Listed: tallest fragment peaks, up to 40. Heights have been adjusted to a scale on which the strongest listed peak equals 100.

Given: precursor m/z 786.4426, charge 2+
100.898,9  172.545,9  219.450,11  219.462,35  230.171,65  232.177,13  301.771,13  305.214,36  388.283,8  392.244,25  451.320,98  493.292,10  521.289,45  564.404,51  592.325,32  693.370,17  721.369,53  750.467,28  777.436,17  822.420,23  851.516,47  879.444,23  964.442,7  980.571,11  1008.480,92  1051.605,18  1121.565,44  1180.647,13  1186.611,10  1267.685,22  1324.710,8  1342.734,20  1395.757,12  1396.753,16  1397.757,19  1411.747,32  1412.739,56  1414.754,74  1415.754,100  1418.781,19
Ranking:
1) (tmtpro)-SQ(deam)AETGEIK(tmtpro), 0.99
PTMs: a TMTpro tag on the N-terminus, deamidation on Q2 and a TMTpro tag on K9; Formula: C55[13C]14H116N12[15N]4O24; Calculated mass: 1570.8699 Da; Error: +0.4 ppm; Bond coverage: 8 of 8; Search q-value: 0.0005; Taxon: Arabidopsis thaliana; Residues the ladder does not order: none
Annotation: y1 (451.32), b7 (1008.48), b4 (721.37), y2 (564.40), y5 (851.52), b2 (521.29), b8 (1121.57), cleaved tag (305.21), b3 (592.33), y4 (750.47), b1 (392.24), b6 (879.44), b5 (822.42), prec-18^2 (777.44), a4 (693.37), y8 (1180.65), a2 (493.29)

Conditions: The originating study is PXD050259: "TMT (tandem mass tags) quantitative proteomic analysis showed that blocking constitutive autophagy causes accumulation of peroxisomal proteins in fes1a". The sample under study is from Arabidopsis thaliana. Conditions of this sample: material: seedlings; medium: MS solid medium. The proteins had been digested by trypsin. Instrument used: Q Exactive HF. Fragmentation used: HCD.